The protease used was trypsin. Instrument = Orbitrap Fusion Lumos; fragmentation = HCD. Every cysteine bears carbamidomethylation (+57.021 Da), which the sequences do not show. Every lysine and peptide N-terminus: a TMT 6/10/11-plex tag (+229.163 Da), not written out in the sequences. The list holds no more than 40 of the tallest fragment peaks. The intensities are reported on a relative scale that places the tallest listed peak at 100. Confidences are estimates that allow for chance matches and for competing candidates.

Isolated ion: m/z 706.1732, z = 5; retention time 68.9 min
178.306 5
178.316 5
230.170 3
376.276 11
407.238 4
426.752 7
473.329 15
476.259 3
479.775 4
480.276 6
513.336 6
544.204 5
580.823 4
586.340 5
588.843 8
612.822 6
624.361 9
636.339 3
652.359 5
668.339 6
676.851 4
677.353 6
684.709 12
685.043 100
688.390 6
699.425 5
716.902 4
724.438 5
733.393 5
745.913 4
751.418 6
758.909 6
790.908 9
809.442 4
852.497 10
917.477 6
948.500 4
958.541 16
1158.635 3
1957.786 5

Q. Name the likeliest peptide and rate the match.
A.
1. IMIHQPLGGAQGGQTDIDIQANEM(ox)LHHK [near certain, 99%]

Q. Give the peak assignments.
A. {"376.276": "y1 +K", "513.336": "y2 +H", "612.822": "y8^2", "676.851": "y9^2 +Q", "733.393": "y10^2 +I", "790.908": "y11^2 +D", "724.438": "b4", "852.497": "b5 +Q", "426.752": "b5^2", "588.843": "b9^2", "624.361": "b10^2 +A", "688.390": "b11^2 +Q", "716.902": "b12^2 +G", "809.442": "b14^2 +GQ", "917.477": "b16^2 +TD", "580.823": "y8-64^2", "668.339": "y9-17^2", "758.909": "y11-64^2", "476.259": "internal-IHQP", "230.170": "intact tag", "677.353": "y9^2 13C"}